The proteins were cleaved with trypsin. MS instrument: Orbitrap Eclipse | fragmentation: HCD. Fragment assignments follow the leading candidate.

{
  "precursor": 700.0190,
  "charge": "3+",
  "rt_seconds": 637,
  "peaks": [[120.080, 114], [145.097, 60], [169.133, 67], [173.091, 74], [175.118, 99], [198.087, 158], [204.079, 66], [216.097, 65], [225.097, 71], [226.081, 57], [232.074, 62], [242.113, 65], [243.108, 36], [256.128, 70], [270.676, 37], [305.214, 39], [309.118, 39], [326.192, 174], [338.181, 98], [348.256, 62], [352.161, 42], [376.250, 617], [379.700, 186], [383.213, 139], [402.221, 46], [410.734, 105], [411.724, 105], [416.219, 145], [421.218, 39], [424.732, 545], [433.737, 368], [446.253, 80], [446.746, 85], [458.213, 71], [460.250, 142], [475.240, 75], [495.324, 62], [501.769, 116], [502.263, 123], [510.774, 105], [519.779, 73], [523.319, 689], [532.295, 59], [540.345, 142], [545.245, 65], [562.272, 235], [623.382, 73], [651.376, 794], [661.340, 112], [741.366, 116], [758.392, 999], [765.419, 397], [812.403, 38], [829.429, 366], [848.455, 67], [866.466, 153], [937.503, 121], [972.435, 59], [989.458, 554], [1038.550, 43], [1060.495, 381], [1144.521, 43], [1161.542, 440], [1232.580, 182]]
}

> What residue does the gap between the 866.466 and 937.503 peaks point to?
It works out to 71.037, which fits alanine (A) (residue mass 71.037).

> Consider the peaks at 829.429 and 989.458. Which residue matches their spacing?
The gap is 160.029, which matches cysteine (C) with carbamidomethylation, residue mass 160.031.

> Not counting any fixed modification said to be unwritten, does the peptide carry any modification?
Yes, record a TMTpro tag on the N-terminus and carbamidomethylation on C9.

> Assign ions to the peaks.
175.118 y1 +R | 338.181 y2 +Y | 475.240 y3 +H | 562.272 y4 +S | 661.340 y5 +V | 758.392 y6 +P | 379.700 y6²⁺ | 829.429 y7 +A | 989.458 y8 +C(cam) | 1060.495 y9 +A | 1161.542 y10 +T | 1232.580 y11 +A | 376.250 b1 +(tmtpro)-A | 523.319 b2 +F | 651.376 b3 +Q | 765.419 b4 +N | 866.466 b5 +T | 937.503 b6 +A | 1038.550 b7 +T | 458.213 y3-NH3 | 545.245 y4-NH3 | 741.366 y6-NH3 | 812.403 y7-NH3 | 972.435 y8-NH3 | 1144.521 y10-NH3 | 848.455 b5-H2O | 348.256 a1 | 495.324 a2 | 623.382 a3 | 145.097 int. TA-CO | 173.091 int. TA | 198.087 int. NT-H2O | 204.079 int. AC(cam)-CO | 216.097 int. NT | 225.097 int. SH | 232.074 int. AC(cam) | 243.108 int. QN | 421.218 int. PVSH | 120.080 imm(F) | 305.214 tag ion

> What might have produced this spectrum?
(tmtpro)-AFQNTATAC(cam)APVSHYR, 99%

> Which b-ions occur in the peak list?
b1, b2, b3, b4, b5, b6 and b7.